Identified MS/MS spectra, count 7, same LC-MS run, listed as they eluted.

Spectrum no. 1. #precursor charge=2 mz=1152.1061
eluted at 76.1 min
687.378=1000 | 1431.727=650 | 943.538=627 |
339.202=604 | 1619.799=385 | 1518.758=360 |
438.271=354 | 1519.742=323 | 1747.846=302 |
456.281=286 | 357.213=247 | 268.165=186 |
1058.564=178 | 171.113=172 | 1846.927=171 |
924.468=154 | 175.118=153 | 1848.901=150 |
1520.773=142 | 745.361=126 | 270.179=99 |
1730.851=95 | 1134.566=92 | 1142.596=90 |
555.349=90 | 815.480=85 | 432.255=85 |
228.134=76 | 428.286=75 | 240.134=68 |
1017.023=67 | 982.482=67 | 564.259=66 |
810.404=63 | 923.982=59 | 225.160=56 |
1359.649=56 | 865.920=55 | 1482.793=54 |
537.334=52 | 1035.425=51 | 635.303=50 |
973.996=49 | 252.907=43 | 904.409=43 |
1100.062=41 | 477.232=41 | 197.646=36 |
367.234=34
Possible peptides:
  VAVSVVQTSPFEDQKPGTSGLR as its M+1 isotope (99%)
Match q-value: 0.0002; Source protein: phosphoglucomutase (alpha-D-glucose-1,6-bisphosphate-dependent) (NEMVEDRAFT_v1g235307, A7SDH5); Order not shown by the fragments: V1-A2, P10-E12, P16-T18, S19-L21
Peak assignments:
687.378=1000 [y7] | 1431.727=650 [y13] | 943.538=627 [y9] |
339.202=604 [b4-H2O] | 1619.799=385 [y15] | 1518.758=360 [y14] |
438.271=354 [b5-H2O] | 1519.742=323 [n/a] | 1747.846=302 [y16] |
456.281=286 [b5] | 357.213=247 [b4] | 268.165=186 [n/a] |
1058.564=178 [y10] | 171.113=172 [b2] | 1846.927=171 [y17] |
924.468=154 [n/a] | 175.118=153 [y1] | 1848.901=150 [n/a] |
1520.773=142 [n/a] | 745.361=126 [n/a] | 270.179=99 [b3] |
1730.851=95 [y16-NH3] | 1134.566=92 [n/a] | 1142.596=90 [prec-H2O²⁺] |
555.349=90 [b6] | 815.480=85 [y8] | 432.255=85 [y4] |
228.134=76 [int. VQ] | 428.286=75 [a5] | 240.134=68 [n/a] |
1017.023=67 [y19²⁺] | 982.482=67 [n/a] | 564.259=66 [n/a] |
810.404=63 [y15²⁺] | 923.982=59 [y17²⁺] | 225.160=56 [n/a] |
1359.649=56 [n/a] | 865.920=55 [y16-NH3²⁺] | 1482.793=54 [n/a] |
537.334=52 [b6-H2O] | 1035.425=51 [n/a] | 635.303=50 [n/a] |
973.996=49 [n/a] | 252.907=43 [n/a] | 904.409=43 [n/a] |
1100.062=41 [n/a] | 477.232=41 [n/a] | 197.646=36 [n/a] |
367.234=34 [n/a]

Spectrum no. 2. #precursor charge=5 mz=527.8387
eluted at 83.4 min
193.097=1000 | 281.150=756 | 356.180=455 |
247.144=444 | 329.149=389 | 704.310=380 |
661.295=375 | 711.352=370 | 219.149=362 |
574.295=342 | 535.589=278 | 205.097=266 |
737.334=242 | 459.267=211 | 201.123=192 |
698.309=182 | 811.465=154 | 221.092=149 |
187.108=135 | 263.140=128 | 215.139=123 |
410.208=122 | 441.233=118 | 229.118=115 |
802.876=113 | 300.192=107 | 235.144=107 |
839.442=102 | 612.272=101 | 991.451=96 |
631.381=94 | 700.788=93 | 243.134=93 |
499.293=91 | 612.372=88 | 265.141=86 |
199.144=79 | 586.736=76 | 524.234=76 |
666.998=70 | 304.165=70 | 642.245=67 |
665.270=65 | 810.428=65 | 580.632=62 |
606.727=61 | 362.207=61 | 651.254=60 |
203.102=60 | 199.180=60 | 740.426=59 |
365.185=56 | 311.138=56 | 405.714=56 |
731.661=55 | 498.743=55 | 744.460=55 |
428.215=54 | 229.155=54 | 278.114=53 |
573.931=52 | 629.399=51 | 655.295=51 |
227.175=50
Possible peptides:
  GYGFVEFDDHRDAEDAVHDLNGR as its M+1 isotope (99%)
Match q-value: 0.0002; Source protein: RRM domain-containing protein (NEMVEDRAFT_v1g26678, A7SAJ5); Order not shown by the fragments: G1-Y2, H10-E14, L20-R23
Peak assignments:
193.097=1000 [a2] | 281.150=756 [n/a] | 356.180=455 [y6²⁺] |
247.144=444 [int. FV] | 329.149=389 [n/a] | 704.310=380 [y18³⁺] |
661.295=375 [y17³⁺] | 711.352=370 [y6] | 219.149=362 [int. FV-CO] |
574.295=342 [y5] | 535.589=278 [y14³⁺] | 205.097=266 [int. GF] |
737.334=242 [y19³⁺] | 459.267=211 [y4] | 201.123=192 [int. VE-CO] |
698.309=182 [n/a] | 811.465=154 [n/a] | 221.092=149 [b2] |
187.108=135 [n/a] | 263.140=128 [n/a] | 215.139=123 [n/a] |
410.208=122 [n/a] | 441.233=118 [y8²⁺] | 229.118=115 [int. VE] |
802.876=113 [y14²⁺] | 300.192=107 [n/a] | 235.144=107 [n/a] |
839.442=102 [n/a] | 612.272=101 [y16³⁺] | 991.451=96 [n/a] |
631.381=94 [n/a] | 700.788=93 [n/a] | 243.134=93 [n/a] |
499.293=91 [n/a] | 612.372=88 [n/a] | 265.141=86 [n/a] |
199.144=79 [n/a] | 586.736=76 [n/a] | 524.234=76 [prec-NH3⁵⁺] |
666.998=70 [n/a] | 304.165=70 [int. GFV] | 642.245=67 [n/a] |
665.270=65 [n/a] | 810.428=65 [y7] | 580.632=62 [n/a] |
606.727=61 [n/a] | 362.207=61 [n/a] | 651.254=60 [n/a] |
203.102=60 [n/a] | 199.180=60 [n/a] | 740.426=59 [n/a] |
365.185=56 [n/a] | 311.138=56 [n/a] | 405.714=56 [y7²⁺] |
731.661=55 [n/a] | 498.743=55 [y9²⁺] | 744.460=55 [n/a] |
428.215=54 [n/a] | 229.155=54 [n/a] | 278.114=53 [b3] |
573.931=52 [y15³⁺] | 629.399=51 [n/a] | 655.295=51 [n/a] |
227.175=50 [n/a]

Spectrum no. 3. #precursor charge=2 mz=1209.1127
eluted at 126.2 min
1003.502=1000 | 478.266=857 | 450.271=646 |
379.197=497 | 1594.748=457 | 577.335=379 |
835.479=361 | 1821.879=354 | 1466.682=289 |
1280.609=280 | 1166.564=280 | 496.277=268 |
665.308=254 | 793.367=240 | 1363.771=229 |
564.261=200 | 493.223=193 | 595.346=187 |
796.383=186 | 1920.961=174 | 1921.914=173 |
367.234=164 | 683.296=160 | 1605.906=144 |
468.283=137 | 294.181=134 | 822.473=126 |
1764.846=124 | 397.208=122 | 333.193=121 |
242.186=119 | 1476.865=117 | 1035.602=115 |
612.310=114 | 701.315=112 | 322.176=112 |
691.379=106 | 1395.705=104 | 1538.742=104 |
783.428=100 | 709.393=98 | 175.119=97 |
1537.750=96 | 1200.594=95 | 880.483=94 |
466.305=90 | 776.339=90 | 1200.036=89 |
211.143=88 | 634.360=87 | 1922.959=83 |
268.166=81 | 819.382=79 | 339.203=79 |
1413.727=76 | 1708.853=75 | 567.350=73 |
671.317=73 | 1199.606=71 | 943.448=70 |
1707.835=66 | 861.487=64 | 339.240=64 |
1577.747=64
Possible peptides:
  EPLGVVGGIGAWNYPIQTAC(cam)WK as its M+1 isotope (99%)
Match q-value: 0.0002; Source protein: Aldehyde dehydrogenase domain-containing protein (NEMVEDRAFT_v1g192075, A7SPJ4); Order not shown by the fragments: E1-G4, G10-A11, P15-I16, W21-K22
Peak assignments:
1003.502=1000 [y8] | 478.266=857 [b5-H2O] | 450.271=646 [n/a] |
379.197=497 [b4-H2O] | 1594.748=457 [y13] | 577.335=379 [b6-H2O] |
835.479=361 [n/a] | 1821.879=354 [y16] | 1466.682=289 [y11] |
1280.609=280 [y10] | 1166.564=280 [y9] | 496.277=268 [b5] |
665.308=254 [y5] | 793.367=240 [y6] | 1363.771=229 [n/a] |
564.261=200 [y4] | 493.223=193 [y3] | 595.346=187 [b6] |
796.383=186 [n/a] | 1920.961=174 [y17] | 1921.914=173 [n/a] |
367.234=164 [int. PLGV] | 683.296=160 [n/a] | 1605.906=144 [n/a] |
468.283=137 [a5] | 294.181=134 [n/a] | 822.473=126 [b9] |
1764.846=124 [y15] | 397.208=122 [b4] | 333.193=121 [y2] |
242.186=119 [n/a] | 1476.865=117 [n/a] | 1035.602=115 [n/a] |
612.310=114 [n/a] | 701.315=112 [n/a] | 322.176=112 [b3-H2O] |
691.379=106 [b8-H2O] | 1395.705=104 [b14-H2O] | 1538.742=104 [n/a] |
783.428=100 [n/a] | 709.393=98 [b8] | 175.119=97 [n/a] |
1537.750=96 [n/a] | 1200.594=95 [n/a] | 880.483=94 [n/a] |
466.305=90 [int. PLGVV] | 776.339=90 [y6-NH3] | 1200.036=89 [n/a] |
211.143=88 [int. PL] | 634.360=87 [b7-H2O] | 1922.959=83 [n/a] |
268.166=81 [int. PLG] | 819.382=79 [n/a] | 339.203=79 [int. PIQ] |
1413.727=76 [b14] | 1708.853=75 [y14 isotope] | 567.350=73 [a6] |
671.317=73 [int. PIQTAC(cam)] | 1199.606=71 [prec-H2O²⁺] | 943.448=70 [n/a] |
1707.835=66 [y14] | 861.487=64 [b10-H2O] | 339.240=64 [n/a] |
1577.747=64 [n/a]

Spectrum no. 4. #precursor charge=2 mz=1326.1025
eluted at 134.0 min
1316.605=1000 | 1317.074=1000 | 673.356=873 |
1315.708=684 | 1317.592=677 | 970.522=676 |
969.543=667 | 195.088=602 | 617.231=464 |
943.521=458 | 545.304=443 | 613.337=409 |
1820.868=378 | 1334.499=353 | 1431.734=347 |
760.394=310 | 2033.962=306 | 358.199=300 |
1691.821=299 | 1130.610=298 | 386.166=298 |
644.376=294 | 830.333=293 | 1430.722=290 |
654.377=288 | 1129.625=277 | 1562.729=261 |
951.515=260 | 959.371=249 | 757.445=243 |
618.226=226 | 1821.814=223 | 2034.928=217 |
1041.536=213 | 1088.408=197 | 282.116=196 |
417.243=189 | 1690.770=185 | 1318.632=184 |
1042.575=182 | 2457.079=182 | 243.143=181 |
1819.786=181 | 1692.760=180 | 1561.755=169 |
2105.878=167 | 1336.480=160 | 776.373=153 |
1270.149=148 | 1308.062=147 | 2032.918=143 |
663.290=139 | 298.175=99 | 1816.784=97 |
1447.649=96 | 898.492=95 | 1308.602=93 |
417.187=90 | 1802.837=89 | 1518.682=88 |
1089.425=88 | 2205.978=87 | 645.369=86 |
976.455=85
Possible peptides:
  HGSYGDNVEEMDWSVGEIVGALER as its M+2 isotope (99%)
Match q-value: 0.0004; Source protein: Sulfatase N-terminal domain-containing protein (NEMVEDRAFT_v1g215719, A7SQ82); Order not shown by the fragments: H1-G2, Y4-D6, N7-V8, G16-E17, G20-A21, L22-R24
Peak assignments:
1316.605=1000 [prec-NH3²⁺] | 1317.074=1000 [n/a] | 673.356=873 [n/a] |
1315.708=684 [y12] | 1317.592=677 [n/a] | 970.522=676 [n/a] |
969.543=667 [n/a] | 195.088=602 [b2] | 617.231=464 [b6] |
943.521=458 [y9] | 545.304=443 [y5] | 613.337=409 [n/a] |
1820.868=378 [n/a] | 1334.499=353 [b12] | 1431.734=347 [y13 isotope] |
760.394=310 [n/a] | 2033.962=306 [n/a] | 358.199=300 [n/a] |
1691.821=299 [n/a] | 1130.610=298 [n/a] | 386.166=298 [int. GDNV] |
644.376=294 [y6] | 830.333=293 [b8] | 1430.722=290 [y13] |
654.377=288 [n/a] | 1129.625=277 [y11] | 1562.729=261 [n/a] |
951.515=260 [n/a] | 959.371=249 [b9] | 757.445=243 [y7] |
618.226=226 [n/a] | 1821.814=223 [n/a] | 2034.928=217 [n/a] |
1041.536=213 [n/a] | 1088.408=197 [b10] | 282.116=196 [b3] |
417.243=189 [y3] | 1690.770=185 [n/a] | 1318.632=184 [n/a] |
1042.575=182 [y10] | 2457.079=182 [b23-H2O] | 243.143=181 [n/a] |
1819.786=181 [n/a] | 1692.760=180 [n/a] | 1561.755=169 [y14] |
2105.878=167 [n/a] | 1336.480=160 [n/a] | 776.373=153 [n/a] |
1270.149=148 [n/a] | 1308.062=147 [n/a] | 2032.918=143 [n/a] |
663.290=139 [n/a] | 298.175=99 [n/a] | 1816.784=97 [n/a] |
1447.649=96 [n/a] | 898.492=95 [n/a] | 1308.602=93 [n/a] |
417.187=90 [n/a] | 1802.837=89 [y16-NH3] | 1518.682=88 [n/a] |
1089.425=88 [n/a] | 2205.978=87 [n/a] | 645.369=86 [n/a] |
976.455=85 [n/a]

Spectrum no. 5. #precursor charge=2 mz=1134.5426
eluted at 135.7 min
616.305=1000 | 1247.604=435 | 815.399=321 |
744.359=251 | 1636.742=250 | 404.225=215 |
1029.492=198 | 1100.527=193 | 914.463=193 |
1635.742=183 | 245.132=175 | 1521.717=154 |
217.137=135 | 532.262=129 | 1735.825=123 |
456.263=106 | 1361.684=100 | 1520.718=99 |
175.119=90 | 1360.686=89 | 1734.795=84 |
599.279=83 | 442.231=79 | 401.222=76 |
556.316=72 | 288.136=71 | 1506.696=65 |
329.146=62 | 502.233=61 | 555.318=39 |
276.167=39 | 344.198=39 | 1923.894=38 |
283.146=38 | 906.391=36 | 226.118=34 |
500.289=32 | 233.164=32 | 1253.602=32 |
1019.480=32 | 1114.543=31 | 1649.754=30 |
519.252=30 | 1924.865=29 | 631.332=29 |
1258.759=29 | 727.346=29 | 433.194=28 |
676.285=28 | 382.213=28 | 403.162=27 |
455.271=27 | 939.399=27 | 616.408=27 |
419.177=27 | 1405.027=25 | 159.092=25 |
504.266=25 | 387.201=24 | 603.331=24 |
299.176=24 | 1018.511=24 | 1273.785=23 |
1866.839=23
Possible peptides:
  MLVGMVDC(cam)IFADVAQPDQTR as its M+2 isotope (99%)
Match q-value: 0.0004; Source protein: rRNA 2'-O-methyltransferase fibrillarin (NEMVEDRAFT_v1g186929, A7S8G2); Order not shown by the fragments: M1-L2
Peak assignments:
616.305=1000 [y5] | 1247.604=435 [y11] | 815.399=321 [y7] |
744.359=251 [y6] | 1636.742=250 [y14 isotope] | 404.225=215 [y3] |
1029.492=198 [y9] | 1100.527=193 [y10] | 914.463=193 [y8] |
1635.742=183 [y14] | 245.132=175 [b2] | 1521.717=154 [y13 isotope] |
217.137=135 [a2] | 532.262=129 [b5] | 1735.825=123 [n/a] |
456.263=106 [n/a] | 1361.684=100 [y12 isotope] | 1520.718=99 [y13] |
175.119=90 [y1] | 1360.686=89 [y12] | 1734.795=84 [y15] |
599.279=83 [y5-NH3] | 442.231=79 [n/a] | 401.222=76 [b4] |
556.316=72 [n/a] | 288.136=71 [int. VGM] | 1506.696=65 [n/a] |
329.146=62 [n/a] | 502.233=61 [n/a] | 555.318=39 [n/a] |
276.167=39 [y2] | 344.198=39 [b3] | 1923.894=38 [n/a] |
283.146=38 [n/a] | 906.391=36 [b8] | 226.118=34 [int. QP] |
500.289=32 [n/a] | 233.164=32 [n/a] | 1253.602=32 [n/a] |
1019.480=32 [b9] | 1114.543=31 [n/a] | 1649.754=30 [n/a] |
519.252=30 [y4] | 1924.865=29 [n/a] | 631.332=29 [b6] |
1258.759=29 [n/a] | 727.346=29 [y6-NH3] | 433.194=28 [n/a] |
676.285=28 [n/a] | 382.213=28 [n/a] | 403.162=27 [int. GMVD] |
455.271=27 [n/a] | 939.399=27 [n/a] | 616.408=27 [n/a] |
419.177=27 [n/a] | 1405.027=25 [n/a] | 159.092=25 [n/a] |
504.266=25 [a5] | 387.201=24 [y3-NH3] | 603.331=24 [n/a] |
299.176=24 [n/a] | 1018.511=24 [n/a] | 1273.785=23 [n/a] |
1866.839=23 [n/a]

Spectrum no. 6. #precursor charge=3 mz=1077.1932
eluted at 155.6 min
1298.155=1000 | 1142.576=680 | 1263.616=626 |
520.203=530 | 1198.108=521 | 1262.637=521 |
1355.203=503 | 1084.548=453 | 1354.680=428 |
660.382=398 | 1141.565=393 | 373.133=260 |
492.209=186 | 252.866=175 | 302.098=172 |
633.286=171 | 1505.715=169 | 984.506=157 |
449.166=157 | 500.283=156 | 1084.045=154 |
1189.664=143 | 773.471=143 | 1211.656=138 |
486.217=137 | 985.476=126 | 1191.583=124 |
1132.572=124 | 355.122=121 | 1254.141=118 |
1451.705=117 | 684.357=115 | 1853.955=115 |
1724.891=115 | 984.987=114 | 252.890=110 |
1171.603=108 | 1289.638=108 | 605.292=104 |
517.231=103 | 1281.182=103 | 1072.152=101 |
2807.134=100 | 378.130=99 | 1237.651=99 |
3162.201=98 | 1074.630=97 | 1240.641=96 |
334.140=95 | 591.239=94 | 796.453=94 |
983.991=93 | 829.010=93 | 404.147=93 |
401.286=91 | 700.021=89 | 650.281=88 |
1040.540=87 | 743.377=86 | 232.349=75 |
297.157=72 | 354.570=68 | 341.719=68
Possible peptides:
  AFDDAIAELDSLNEDQYKDSTLIMQLLR as its M+2 isotope (99%)
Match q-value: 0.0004; Source protein: 14-3-3 domain-containing protein (NEMVEDRAFT_v1g184113, A7S0E0); Order not shown by the fragments: A1-D3, N13-K18, S20-L22, M24-Q25, L26-R28
Peak assignments:
1298.155=1000 [y22²⁺] | 1142.576=680 [n/a] | 1263.616=626 [n/a] |
520.203=530 [b5] | 1198.108=521 [y20²⁺] | 1262.637=521 [y21²⁺] |
1355.203=503 [n/a] | 1084.548=453 [y18²⁺ isotope] | 1354.680=428 [y23²⁺] |
660.382=398 [y5] | 1141.565=393 [y19²⁺] | 373.133=260 [int. EDQ] |
492.209=186 [a5] | 252.866=175 [n/a] | 302.098=172 [int. DDA] |
633.286=171 [b6] | 1505.715=169 [n/a] | 984.506=157 [n/a] |
449.166=157 [b4] | 500.283=156 [n/a] | 1084.045=154 [y18²⁺] |
1189.664=143 [y10] | 773.471=143 [y6] | 1211.656=138 [n/a] |
486.217=137 [n/a] | 985.476=126 [n/a] | 1191.583=124 [n/a] |
1132.572=124 [y19-H2O²⁺] | 355.122=121 [int. EDQ-H2O] | 1254.141=118 [y21-NH3²⁺] |
1451.705=117 [n/a] | 684.357=115 [n/a] | 1853.955=115 [n/a] |
1724.891=115 [n/a] | 984.987=114 [n/a] | 252.890=110 [n/a] |
1171.603=108 [n/a] | 1289.638=108 [y22-NH3²⁺] | 605.292=104 [a6] |
517.231=103 [n/a] | 1281.182=103 [n/a] | 1072.152=101 [n/a] |
2807.134=100 [n/a] | 378.130=99 [int. FDD] | 1237.651=99 [n/a] |
3162.201=98 [n/a] | 1074.630=97 [y9] | 1240.641=96 [n/a] |
334.140=95 [b3] | 591.239=94 [n/a] | 796.453=94 [n/a] |
983.991=93 [y16²⁺] | 829.010=93 [n/a] | 404.147=93 [n/a] |
401.286=91 [y3] | 700.021=89 [n/a] | 650.281=88 [n/a] |
1040.540=87 [y17²⁺] | 743.377=86 [n/a] | 232.349=75 [n/a] |
297.157=72 [n/a] | 354.570=68 [n/a] | 341.719=68 [n/a]

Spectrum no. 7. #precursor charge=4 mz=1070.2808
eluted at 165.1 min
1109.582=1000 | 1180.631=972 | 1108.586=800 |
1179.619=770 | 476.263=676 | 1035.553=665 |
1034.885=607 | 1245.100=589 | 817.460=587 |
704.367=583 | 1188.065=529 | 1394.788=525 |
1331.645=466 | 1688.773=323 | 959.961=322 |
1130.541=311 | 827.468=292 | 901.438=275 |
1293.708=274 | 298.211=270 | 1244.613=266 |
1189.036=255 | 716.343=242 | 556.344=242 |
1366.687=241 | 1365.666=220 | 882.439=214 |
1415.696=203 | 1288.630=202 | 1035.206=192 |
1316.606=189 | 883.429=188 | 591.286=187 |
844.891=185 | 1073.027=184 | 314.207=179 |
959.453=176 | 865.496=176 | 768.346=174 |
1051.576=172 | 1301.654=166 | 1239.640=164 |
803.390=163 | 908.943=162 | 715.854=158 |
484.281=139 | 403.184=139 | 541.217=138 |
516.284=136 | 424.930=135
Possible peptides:
  SVM(ox)DAGQLVSDDLVVELIDDNLTKPEC(cam)QNGWLLDGFPR as its M+3 isotope (85%)
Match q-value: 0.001; Source protein: Adenylate kinase (NEMVEDRAFT_v1g140375, A7T0G9); Order not shown by the fragments: S1-V15, E16-L17, N21-L22, P25-W31, G35-R38
Peak assignments:
1109.582=1000 [n/a] | 1180.631=972 [n/a] | 1108.586=800 [n/a] |
1179.619=770 [n/a] | 476.263=676 [y4] | 1035.553=665 [n/a] |
1034.885=607 [n/a] | 1245.100=589 [n/a] | 817.460=587 [y7] |
704.367=583 [y6] | 1188.065=529 [y20²⁺] | 1394.788=525 [n/a] |
1331.645=466 [n/a] | 1688.773=323 [y14] | 959.961=322 [y16²⁺ isotope] |
1130.541=311 [y19²⁺] | 827.468=292 [n/a] | 901.438=275 [n/a] |
1293.708=274 [n/a] | 298.211=270 [n/a] | 1244.613=266 [y21²⁺] |
1189.036=255 [n/a] | 716.343=242 [n/a] | 556.344=242 [n/a] |
1366.687=241 [n/a] | 1365.666=220 [y23²⁺] | 882.439=214 [n/a] |
1415.696=203 [n/a] | 1288.630=202 [n/a] | 1035.206=192 [n/a] |
1316.606=189 [n/a] | 883.429=188 [n/a] | 591.286=187 [y5] |
844.891=185 [y14²⁺] | 1073.027=184 [y18²⁺] | 314.207=179 [n/a] |
959.453=176 [y16²⁺] | 865.496=176 [n/a] | 768.346=174 [n/a] |
1051.576=172 [n/a] | 1301.654=166 [n/a] | 1239.640=164 [n/a] |
803.390=163 [n/a] | 908.943=162 [y15²⁺] | 715.854=158 [n/a] |
484.281=139 [n/a] | 403.184=139 [n/a] | 541.217=138 [n/a] |
516.284=136 [n/a] | 424.930=135 [n/a]

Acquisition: The sample was sourced from Nematostella vectensis. Protease used: trypsin. Instrument: Q Exactive, HCD.